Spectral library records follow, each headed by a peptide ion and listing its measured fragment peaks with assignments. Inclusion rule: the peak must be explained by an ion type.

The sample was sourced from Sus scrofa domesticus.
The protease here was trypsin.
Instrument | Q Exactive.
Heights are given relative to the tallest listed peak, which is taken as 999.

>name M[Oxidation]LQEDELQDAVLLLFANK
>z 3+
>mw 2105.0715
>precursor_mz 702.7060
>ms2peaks
m/z: 101.071 | I: 533 immonium Q
m/z: 120.081 | I: 379 immonium F
m/z: 129.102 | I: 629 y1-H2O
m/z: 130.086 | I: 103 y1-NH3
m/z: 147.113 | I: 238 y1
m/z: 185.165 | I: 120 int VL-CO
m/z: 187.071 | I: 110 int DA
m/z: 199.180 | I: 304 int LL-CO
m/z: 213.160 | I: 153 int VL
m/z: 219.113 | I: 149 int FA
m/z: 227.066 | I: 244 int ED-H2O
m/z: 227.175 | I: 491 int LL
m/z: 233.132 | I: 266 a2
m/z: 242.150 | I: 201 int LQ
m/z: 244.093 | I: 739 int QD
m/z: 244.129 | I: 248 y2-NH3
m/z: 245.076 | I: 136 int ED
m/z: 258.108 | I: 128 int QE
m/z: 261.127 | I: 273 b2
m/z: 261.156 | I: 862 y2
m/z: 286.139 | I: 172 int DAV
m/z: 315.129 | I: 133 int QDA
m/z: 315.166 | I: 104 y3-NH3
m/z: 326.244 | I: 152 int VLL
m/z: 332.193 | I: 763 y3
m/z: 333.155 | I: 102 int FAN
m/z: 340.259 | I: 165 int LLL
m/z: 357.176 | I: 235 int LQD
m/z: 374.243 | I: 144 int LLF
m/z: 389.185 | I: 444 b3
m/z: 399.226 | I: 126 int DAVL
m/z: 445.280 | I: 111 int LLFA
m/z: 479.261 | I: 897 y4
m/z: 518.227 | I: 259 b4
m/z: 592.345 | I: 718 y5
m/z: 633.257 | I: 337 b5
m/z: 698.296 | I: 128 b6-CH4SO
m/z: 705.429 | I: 595 y6
m/z: 744.286 | I: 168 b6-H2O
m/z: 745.276 | I: 139 b6-NH3
m/z: 762.297 | I: 999 b6
m/z: 818.513 | I: 687 y7
m/z: 857.369 | I: 105 b7-H2O
m/z: 875.381 | I: 380 b7
m/z: 917.582 | I: 213 y8
m/z: 1103.644 | I: 118 y10
m/z: 1118.467 | I: 163 b9
m/z: 1189.504 | I: 161 b10
END
Reliability: 90%

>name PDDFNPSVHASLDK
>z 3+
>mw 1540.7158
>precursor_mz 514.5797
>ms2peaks
m/z: 110.072 | I: 484 immonium H
m/z: 120.081 | I: 999 immonium F
m/z: 129.102 | I: 677 y1-H2O
m/z: 130.086 | I: 257 y1-NH3
m/z: 147.113 | I: 272 y1
m/z: 173.128 | I: 61 int SL-CO
m/z: 185.092 | I: 235 a2
m/z: 201.123 | I: 74 int SL
m/z: 209.105 | I: 93 int HA
m/z: 212.103 | I: 51 int NP
m/z: 213.087 | I: 149 b2
m/z: 231.061 | I: 75 int DD
m/z: 262.141 | I: 103 y2
m/z: 328.113 | I: 229 b3
m/z: 335.679 | I: 97 y6++
m/z: 462.255 | I: 112 y4
m/z: 475.183 | I: 66 b4
m/z: 477.256 | I: 119 y9++
m/z: 533.294 | I: 168 y5
m/z: 572.200 | I: 98 b5-NH3
m/z: 589.224 | I: 161 b5
m/z: 670.352 | I: 198 y6
m/z: 769.419 | I: 97 y7
m/z: 856.448 | I: 70 y8
m/z: 953.507 | I: 221 y9
END
Reliability: 99%

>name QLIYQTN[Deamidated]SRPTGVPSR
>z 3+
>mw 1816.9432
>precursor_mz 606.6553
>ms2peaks
m/z: 101.071 | I: 57 a1
m/z: 136.076 | I: 239 immonium Y
m/z: 169.134 | I: 16 int VP-CO
m/z: 175.119 | I: 68 y1
m/z: 197.129 | I: 104 int VP
m/z: 214.155 | I: 179 a2
m/z: 224.139 | I: 160 b2-H2O
m/z: 225.124 | I: 13 b2-NH3
m/z: 242.150 | I: 83 b2
m/z: 244.140 | I: 12 y2-H2O
m/z: 249.160 | I: 11 int IY-CO
m/z: 277.155 | I: 12 int IY
m/z: 292.128 | I: 37 int YQ
m/z: 337.223 | I: 22 b3-H2O
m/z: 338.206 | I: 39 b3-NH3
m/z: 342.176 | I: 23 y3-NH3
m/z: 355.234 | I: 17 b3
m/z: 357.199 | I: 21 y7++
m/z: 359.203 | I: 60 y3
m/z: 426.737 | I: 11 y8-NH3++
m/z: 469.759 | I: 22 y9-H2O++
m/z: 478.767 | I: 999 y9++
m/z: 515.290 | I: 15 y5
m/z: 527.276 | I: 18 y10-H2O++
m/z: 536.278 | I: 99 y10++
m/z: 586.803 | I: 189 y11++
m/z: 598.323 | I: 16 y6-H2O
m/z: 600.653 | I: 97 precursor-H2O+++
m/z: 641.826 | I: 18 y12-H2O++
m/z: 642.319 | I: 43 y12-NH3++
m/z: 650.831 | I: 144 y12++
m/z: 713.396 | I: 116 y7
m/z: 723.359 | I: 13 y13-H2O++
m/z: 732.365 | I: 280 y13++
m/z: 779.898 | I: 17 y14-H2O++
m/z: 788.909 | I: 202 y14++
m/z: 844.420 | I: 19 b7-H2O
m/z: 845.440 | I: 34 y15++
END
Reliability: 99%